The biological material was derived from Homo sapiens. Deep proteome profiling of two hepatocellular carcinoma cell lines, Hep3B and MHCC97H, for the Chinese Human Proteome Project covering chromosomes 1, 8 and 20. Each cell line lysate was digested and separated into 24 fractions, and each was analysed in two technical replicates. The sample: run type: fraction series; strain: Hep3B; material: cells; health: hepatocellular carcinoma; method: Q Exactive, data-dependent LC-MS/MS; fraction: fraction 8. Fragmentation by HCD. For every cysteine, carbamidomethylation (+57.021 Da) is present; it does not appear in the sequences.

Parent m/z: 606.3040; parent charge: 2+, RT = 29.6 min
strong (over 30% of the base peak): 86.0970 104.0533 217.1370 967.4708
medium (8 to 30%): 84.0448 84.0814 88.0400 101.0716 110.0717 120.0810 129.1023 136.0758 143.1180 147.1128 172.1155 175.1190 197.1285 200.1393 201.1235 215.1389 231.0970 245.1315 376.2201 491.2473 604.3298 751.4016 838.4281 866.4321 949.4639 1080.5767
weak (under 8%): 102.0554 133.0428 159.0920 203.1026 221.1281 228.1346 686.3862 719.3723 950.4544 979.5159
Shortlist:
1) MLESFIDTQK	99%
PTMs: none
Formula: C53H86N12O18S
Theoretical neutral mass: 1210.5904 Da
Error: +2.5 ppm
Matched intensity: 70%
Source protein: DNA replication licensing factor MCM2 (MCM2, P49736)
Protein positions: 798-807
Precursor neutral mass: 1210.593 Da
Order taken from the database: M1-L2, T8-Q9
Peak identities: y1 147.1128, y3 376.2201, y4 491.2473, y5 604.3298, y6 751.4016, y7 838.4281, y8 967.4708, b2 245.1315, y1-H2O 129.1023, y8-H2O 949.4639, y8-NH3 950.4544, a2 217.1370, imm(E-H2O) 84.0448, imm(K-NH3) 84.0814, imm(L/I) 86.0970, imm(D) 88.0400, imm(Q) 101.0716, imm(E) 102.0554, imm(M) 104.0533, imm(F) 120.0810